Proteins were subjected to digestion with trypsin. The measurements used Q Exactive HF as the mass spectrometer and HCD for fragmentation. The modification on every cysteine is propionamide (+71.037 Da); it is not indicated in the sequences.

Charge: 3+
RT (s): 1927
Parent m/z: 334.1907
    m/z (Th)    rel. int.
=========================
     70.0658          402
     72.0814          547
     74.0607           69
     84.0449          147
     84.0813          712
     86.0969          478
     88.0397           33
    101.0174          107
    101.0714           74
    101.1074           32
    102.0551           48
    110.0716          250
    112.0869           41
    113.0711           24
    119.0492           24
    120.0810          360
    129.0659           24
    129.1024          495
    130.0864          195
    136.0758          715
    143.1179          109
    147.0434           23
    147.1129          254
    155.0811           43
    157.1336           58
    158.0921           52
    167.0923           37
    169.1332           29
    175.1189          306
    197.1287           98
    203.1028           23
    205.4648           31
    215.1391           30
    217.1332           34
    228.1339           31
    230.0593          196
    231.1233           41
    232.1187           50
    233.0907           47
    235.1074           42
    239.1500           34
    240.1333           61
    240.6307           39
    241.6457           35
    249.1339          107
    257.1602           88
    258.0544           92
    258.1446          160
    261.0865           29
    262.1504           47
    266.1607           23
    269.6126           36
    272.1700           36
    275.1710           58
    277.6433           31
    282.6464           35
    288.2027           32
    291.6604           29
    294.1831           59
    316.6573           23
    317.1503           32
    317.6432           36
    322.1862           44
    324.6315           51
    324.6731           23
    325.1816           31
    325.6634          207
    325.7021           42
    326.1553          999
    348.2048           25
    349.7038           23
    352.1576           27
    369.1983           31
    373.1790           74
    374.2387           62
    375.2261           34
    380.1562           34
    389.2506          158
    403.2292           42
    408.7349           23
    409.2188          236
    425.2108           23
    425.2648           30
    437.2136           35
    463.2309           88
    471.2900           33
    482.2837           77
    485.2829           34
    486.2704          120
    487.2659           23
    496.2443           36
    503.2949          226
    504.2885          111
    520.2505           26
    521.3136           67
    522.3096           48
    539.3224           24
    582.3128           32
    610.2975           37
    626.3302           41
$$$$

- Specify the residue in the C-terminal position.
  Lysine, i.e. K.

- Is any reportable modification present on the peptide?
  No modifications to list.

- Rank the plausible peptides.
  KHVDFVQK
Confidence: 99%
Other contenders: nothing close

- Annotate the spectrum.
  y1 (147.1129) | y1²⁺ (74.0607) | y2 (275.1710) | y3 (374.2387) | y4 (521.3136) | b2 (266.1607) | b4²⁺ (240.6307) | y1-H2O (129.1024) | y1-NH3 (130.0864) | y2-H2O (257.1602) | y2-NH3 (258.1446) | y4-H2O (503.2949) | b2-NH3 (249.1339) | b3-NH3 (348.2048) | b4-NH3 (463.2309) | b4-NH3²⁺ (232.1187) | b5-NH3 (610.2975) | a1 (101.1074) | imm(V) (72.0814) | imm(Q-NH3) (84.0449) | imm(K-NH3) (84.0813) | imm(D) (88.0397) | imm(Q) (101.0714) | imm(H) (110.0716) | imm(F) (120.0810)

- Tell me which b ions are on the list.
  b2 and b4.

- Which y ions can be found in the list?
  y1, y2, y3 and y4.